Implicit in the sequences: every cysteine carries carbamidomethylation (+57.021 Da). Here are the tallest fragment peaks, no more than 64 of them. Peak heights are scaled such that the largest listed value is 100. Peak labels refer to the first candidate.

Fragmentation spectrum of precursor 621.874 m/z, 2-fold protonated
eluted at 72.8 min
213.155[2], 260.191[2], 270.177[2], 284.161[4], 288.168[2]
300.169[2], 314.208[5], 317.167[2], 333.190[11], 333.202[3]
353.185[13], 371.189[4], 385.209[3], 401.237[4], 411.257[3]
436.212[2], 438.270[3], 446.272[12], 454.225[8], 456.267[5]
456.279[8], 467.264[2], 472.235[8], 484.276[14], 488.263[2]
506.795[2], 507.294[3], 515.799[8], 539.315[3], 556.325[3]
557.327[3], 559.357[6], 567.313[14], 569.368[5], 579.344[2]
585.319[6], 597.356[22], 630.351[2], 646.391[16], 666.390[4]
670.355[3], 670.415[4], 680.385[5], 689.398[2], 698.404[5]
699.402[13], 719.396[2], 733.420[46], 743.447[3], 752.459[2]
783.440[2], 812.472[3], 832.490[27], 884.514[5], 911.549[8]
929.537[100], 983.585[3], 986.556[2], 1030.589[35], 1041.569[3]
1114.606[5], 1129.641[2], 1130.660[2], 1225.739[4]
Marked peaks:
929.537,y8
733.420,y6
1030.589,y9
832.490,y7
597.356,b6
646.391,y5
484.276,internal PVSSI
446.272,y3
333.190,y2
515.799,y9(2+)
559.357,y4
314.208,b3
456.267,y8-H2O(2+)
401.237,internal SSII
284.161,internal PVS
371.189,internal PVSS
556.325,y10-H2O(2+)
411.257,b4
300.169,internal IW
506.795,y9-H2O(2+)
1129.641,y10
579.344,b6-H2O
213.155,b2
Rank 1: IVTPVSSIIWK
Chance of being right: 0.99
Modified residues: none | Chemical formula: C60H99N13O15 | Calculated mass: 1241.7384 Da | Share of listed intensity explained: 66% | Bond coverage: 9 of 10 | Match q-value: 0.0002

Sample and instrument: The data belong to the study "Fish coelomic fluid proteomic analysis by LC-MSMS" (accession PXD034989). Digestion: trypsin. Recorded on timsTOF Pro.